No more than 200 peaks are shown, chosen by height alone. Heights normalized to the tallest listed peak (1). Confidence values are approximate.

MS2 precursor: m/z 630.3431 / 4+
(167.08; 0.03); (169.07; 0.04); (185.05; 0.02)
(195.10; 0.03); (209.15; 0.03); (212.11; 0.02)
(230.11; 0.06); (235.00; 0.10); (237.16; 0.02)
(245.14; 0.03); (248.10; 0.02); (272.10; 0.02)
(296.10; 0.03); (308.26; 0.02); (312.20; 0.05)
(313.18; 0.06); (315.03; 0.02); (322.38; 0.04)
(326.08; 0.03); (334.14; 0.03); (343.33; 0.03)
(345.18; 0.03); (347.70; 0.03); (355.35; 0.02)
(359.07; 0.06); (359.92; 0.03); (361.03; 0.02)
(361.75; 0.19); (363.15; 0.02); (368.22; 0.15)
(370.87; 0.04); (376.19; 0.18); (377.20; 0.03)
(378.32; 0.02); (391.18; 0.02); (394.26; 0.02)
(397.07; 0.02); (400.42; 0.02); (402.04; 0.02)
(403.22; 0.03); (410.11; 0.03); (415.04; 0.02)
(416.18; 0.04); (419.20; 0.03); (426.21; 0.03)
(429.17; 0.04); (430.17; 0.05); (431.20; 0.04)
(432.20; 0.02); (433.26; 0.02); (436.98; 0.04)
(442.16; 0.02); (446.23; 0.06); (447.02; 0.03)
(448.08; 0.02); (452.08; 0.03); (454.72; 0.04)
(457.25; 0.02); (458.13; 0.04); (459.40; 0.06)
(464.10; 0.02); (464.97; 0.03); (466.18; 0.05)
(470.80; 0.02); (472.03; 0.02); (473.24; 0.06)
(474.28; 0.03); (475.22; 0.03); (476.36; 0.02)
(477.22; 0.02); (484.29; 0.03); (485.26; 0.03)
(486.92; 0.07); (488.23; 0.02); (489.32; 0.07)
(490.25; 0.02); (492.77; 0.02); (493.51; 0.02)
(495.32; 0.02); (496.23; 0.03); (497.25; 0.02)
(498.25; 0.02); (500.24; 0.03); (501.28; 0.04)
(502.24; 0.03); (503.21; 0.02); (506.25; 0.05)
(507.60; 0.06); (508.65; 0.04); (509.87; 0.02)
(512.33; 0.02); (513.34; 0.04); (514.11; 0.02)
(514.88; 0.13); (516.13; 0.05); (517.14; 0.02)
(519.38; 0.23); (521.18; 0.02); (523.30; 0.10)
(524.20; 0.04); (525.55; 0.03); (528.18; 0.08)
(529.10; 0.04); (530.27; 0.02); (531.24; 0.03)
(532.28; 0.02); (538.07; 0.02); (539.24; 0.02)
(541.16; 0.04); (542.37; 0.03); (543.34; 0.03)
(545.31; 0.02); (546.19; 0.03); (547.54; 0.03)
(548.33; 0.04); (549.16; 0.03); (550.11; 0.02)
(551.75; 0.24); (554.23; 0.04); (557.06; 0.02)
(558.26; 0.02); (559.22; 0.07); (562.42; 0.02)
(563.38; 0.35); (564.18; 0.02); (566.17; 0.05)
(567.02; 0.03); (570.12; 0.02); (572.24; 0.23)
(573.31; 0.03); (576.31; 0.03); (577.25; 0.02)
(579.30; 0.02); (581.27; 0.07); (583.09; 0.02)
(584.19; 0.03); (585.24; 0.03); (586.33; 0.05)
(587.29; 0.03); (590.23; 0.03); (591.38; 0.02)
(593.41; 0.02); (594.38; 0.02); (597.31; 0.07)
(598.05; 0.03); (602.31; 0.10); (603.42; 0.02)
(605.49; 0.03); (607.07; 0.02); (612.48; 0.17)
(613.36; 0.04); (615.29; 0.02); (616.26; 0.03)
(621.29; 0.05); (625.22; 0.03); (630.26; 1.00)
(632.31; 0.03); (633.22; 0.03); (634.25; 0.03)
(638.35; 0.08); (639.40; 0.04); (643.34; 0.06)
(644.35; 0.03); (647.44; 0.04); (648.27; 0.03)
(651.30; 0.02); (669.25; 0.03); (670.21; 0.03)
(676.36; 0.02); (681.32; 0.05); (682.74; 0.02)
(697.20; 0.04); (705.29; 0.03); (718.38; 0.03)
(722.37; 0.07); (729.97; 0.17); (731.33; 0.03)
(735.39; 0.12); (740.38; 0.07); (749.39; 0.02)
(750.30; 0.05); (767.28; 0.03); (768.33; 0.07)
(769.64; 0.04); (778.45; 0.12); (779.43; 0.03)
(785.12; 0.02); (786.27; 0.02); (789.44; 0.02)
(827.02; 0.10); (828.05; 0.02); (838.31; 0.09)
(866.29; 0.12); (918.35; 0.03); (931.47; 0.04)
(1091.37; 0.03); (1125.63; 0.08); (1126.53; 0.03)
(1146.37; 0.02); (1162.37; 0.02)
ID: (+229.16)-DASS(+79.97)PVPPPHVPPPVPPLRPR
Match probability: 55%
Competing matches: (+229.16)-DAS(+79.97)SPVPPPHVPPPVPPLRPR - 40%
From protein: Sorbin and SH3 domain-containing protein 2 (SORBS2, O94875); Residues: 163-183; Observed mass: 2517.343 Da
Peak assignments for the leading candidate:
563.38,y10(2+)
551.75,y15(3+)
572.24,b4-98
519.38,y14(3+)
376.19,y10(3+)
729.97,y13(2+)
368.22,y6(2+)
514.88,y9(2+)
735.39,y6
866.29,b6
778.45,y14(2+)
827.02,y15(2+)
523.30,y4-18
1125.63,y10
638.35,y5
768.33,b6-98
681.32,y12(2+)
931.47,y8
541.16,y4
416.18,b2
639.40,y5+i
524.20,y4-18+i
475.22,a3
345.18,b1
573.31,b4-98+i
1126.53,y10+i
767.28,b5
272.10,y2

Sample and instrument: The material is from Homo sapiens. Recorded for this sample: material: liver biopsy; clinical group: chronic hepatitis C virus infection; treatment: before and after direct-acting antiviral therapy mixed in TMT plex. Measured on Orbitrap Fusion. Fragments were measured at unit resolution, so match them within 0.5 m/z.